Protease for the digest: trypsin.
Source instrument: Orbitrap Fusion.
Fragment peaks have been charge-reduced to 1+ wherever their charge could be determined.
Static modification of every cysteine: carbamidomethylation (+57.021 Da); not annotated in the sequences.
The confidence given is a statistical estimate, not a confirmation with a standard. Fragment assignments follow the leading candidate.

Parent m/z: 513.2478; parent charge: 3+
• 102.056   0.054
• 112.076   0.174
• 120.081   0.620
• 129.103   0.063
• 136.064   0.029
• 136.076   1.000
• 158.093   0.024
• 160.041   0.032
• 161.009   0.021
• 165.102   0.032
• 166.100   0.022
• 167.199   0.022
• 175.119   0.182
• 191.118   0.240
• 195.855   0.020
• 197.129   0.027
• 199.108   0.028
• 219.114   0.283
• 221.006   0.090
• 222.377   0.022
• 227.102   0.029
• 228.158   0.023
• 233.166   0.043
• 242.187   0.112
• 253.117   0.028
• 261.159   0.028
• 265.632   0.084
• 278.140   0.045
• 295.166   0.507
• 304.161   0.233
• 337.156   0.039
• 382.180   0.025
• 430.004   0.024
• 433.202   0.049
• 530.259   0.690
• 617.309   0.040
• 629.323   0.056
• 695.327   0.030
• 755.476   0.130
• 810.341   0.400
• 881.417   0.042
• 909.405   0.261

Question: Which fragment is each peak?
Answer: {"y4": 530.26, "imm. F": 120.08, "b6": 810.34, "b7": 909.41, "y2": 304.16, "y1": 175.12, "y4^2": 265.63, "y5": 629.32, "imm. E": 102.06, "y3": 433.20, "a7": 881.42, "int. PE": 227.10, "int. PE-CO": 199.11, "int. VP": 197.13, "y1-NH3": 158.09}

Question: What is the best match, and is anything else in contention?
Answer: DFRDFEVVPEER [near certain]

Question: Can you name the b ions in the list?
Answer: b6 and b7.